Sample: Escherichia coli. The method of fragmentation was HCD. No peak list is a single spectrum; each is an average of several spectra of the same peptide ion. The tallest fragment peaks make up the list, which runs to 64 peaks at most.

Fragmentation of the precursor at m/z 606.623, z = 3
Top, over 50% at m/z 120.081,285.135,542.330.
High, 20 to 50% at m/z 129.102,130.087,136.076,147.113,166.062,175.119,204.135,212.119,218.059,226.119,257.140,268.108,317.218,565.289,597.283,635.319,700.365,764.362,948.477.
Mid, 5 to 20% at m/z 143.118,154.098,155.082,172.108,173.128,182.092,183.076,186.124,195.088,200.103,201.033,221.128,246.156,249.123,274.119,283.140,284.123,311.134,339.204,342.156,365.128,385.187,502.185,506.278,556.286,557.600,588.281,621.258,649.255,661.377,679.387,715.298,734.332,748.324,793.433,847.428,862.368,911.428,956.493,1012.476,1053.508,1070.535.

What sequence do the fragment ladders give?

For the precursor at m/z 606.623 in charge state 3+, the neutral mass is 1816.847 Da.

y series, C-terminal residue first, counted from water plus a proton (19.018):
y1 147.113: +128.095 = K
y2 204.135: +57.022 = G
y3 317.218: +113.083 = L/I
y5 542.330: +225.112 = a gap that fits P + Q (order open)
y6 679.387: +137.057 = H
y7 793.433: +114.046 = N
y8 956.493: +163.060 = Y
y9 1070.535: +114.042 = N
Remainder from the last y ion to MH+: 747.32 = a gap, left open

With a proton (1.007) as the starting point, the b ladder from the N-terminus reads:
b2 285.135: +284.128 = a gap that fits F + H (order open)
b3 342.156: +57.021 = G
b 502.185: +160.029 = a gap that fits C + G (order open)
b 649.255: +147.070 = F
b 748.324: +99.069 = V
b 862.368: +114.044 = N

Reading, N- to C-terminus: <gap 284.128>G<gap 160.029>FVNYNH<gap 225.112>LGK (unresolved stretches are given as masses). L stands for leucine or isoleucine, which have the same mass.

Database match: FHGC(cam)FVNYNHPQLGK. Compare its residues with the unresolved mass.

FH accounts for the 284.128 gap (calc. 284.127).
C(cam) accounts for the 160.029 gap (calc. 160.031).
PQ accounts for the 225.112 gap (calc. 225.111).
Its calculated mass is 1816.847 Da, and the precursor gives 1816.847.

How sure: 99%
Assignments:
Imm-F: 120.08
y1-H2O: 129.10
y1-NH3: 130.09
Imm-Y: 136.08
y1: 147.11
y2-H2O: 186.12
int(HG): 195.09
y2: 204.14
int(GC(cam)): 218.06
int(PQ): 226.12
a2: 257.14
b2: 285.14
y3: 317.22
int(PQL): 339.20
b3: 342.16
int(GC(cam)F): 365.13
b4: 502.19
y5: 542.33
y14(3+): 557.60
a5: 621.26
b5: 649.26
y6: 679.39
b6: 748.32
y7: 793.43
b7: 862.37
y8: 956.49
y9-NH3: 1053.51
y9: 1070.54